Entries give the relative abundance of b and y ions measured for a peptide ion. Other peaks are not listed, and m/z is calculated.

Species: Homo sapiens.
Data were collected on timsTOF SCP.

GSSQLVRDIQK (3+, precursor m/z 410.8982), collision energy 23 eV
330.195; 81 y(5)++
379.730; 51 y(6)++
436.272; 8 y(7)++
473.235; 38 b(5)
500.301; 86 y(8)++
503.282; 100 y(4)
543.817; 88 y(9)++
587.333; 78 y(10)++
758.452; 38 y(6)
871.536; 11 y(7)

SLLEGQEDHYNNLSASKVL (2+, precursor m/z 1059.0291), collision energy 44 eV
359.265; 40 y(3)
443.250; 55 b(4)
446.297; 100 y(4)
717.451; 32 y(7)
757.373; 40 b(7)
1009.458; 77 b(9)

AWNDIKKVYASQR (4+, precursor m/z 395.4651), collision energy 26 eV
303.178; 22 y(2)
390.210; 48 y(3)
426.240; 51 y(7)++
461.247; 34 y(4)
490.288; 28 y(8)++
546.830; 31 y(9)++
604.343; 17 y(10)++
624.310; 100 y(5)
661.365; 38 y(11)++
723.378; 43 y(6)
851.473; 30 y(7)
979.568; 18 y(8)